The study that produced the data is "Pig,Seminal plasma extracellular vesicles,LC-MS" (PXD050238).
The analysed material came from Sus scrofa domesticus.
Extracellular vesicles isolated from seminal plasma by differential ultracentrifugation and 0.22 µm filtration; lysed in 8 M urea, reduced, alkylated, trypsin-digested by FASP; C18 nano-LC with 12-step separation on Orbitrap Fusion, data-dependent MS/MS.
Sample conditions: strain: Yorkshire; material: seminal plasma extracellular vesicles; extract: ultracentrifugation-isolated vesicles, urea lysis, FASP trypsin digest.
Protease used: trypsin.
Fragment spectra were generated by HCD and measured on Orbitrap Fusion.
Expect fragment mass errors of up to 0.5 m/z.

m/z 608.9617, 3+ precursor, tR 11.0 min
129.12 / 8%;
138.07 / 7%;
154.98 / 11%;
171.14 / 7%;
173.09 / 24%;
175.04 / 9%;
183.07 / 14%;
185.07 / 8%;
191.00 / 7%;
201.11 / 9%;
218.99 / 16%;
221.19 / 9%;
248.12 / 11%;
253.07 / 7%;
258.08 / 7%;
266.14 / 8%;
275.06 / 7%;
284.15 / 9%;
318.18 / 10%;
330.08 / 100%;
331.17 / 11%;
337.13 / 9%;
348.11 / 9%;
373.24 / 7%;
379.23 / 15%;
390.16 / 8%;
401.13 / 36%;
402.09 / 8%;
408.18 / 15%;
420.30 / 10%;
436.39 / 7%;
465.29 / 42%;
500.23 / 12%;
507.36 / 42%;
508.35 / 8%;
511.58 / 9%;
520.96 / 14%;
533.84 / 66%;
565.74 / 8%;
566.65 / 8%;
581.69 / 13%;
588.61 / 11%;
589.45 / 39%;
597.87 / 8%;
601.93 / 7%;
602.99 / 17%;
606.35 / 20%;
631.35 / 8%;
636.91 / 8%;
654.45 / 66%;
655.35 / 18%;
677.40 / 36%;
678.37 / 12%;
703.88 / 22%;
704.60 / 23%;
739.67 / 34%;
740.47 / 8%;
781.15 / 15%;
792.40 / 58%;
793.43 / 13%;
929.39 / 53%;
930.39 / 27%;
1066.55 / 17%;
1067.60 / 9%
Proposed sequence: EAM[+15.9949]AVLQHHDAVSGTSR, 0.99
PTMs: oxidation on M3; Formula: C74H121N25O27S; Precursor mass error: +2.6 ppm; Bonds covered: 12 of 16; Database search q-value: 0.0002; Measured neutral mass: 1823.863 Da; Order taken from the database: E1-A2, A4-V5, G14-S16
Labelled peaks: 175.04 y1, 420.30 y4, 507.36 y5, 606.35 y6, 677.40 y7, 792.40 y8, 929.39 y9, 465.29 y9^2, 1066.55 y10, 533.84 y10^2, 597.87 y11^2, 654.45 y12^2, 739.67 y14^2, 201.11 b2, 348.11 b3, 631.35 b6, 183.07 b2-H2O, 330.08 b3-H2O, 401.13 b4-H2O, 500.23 b5-H2O, 565.74 b10-H2O^2, 173.09 a2, 602.99 parent-H2O^3, 402.09 b4-H2O+i, 678.37 y7+i, 793.43 y8+i, 930.39 y9+i, 1067.60 y10+i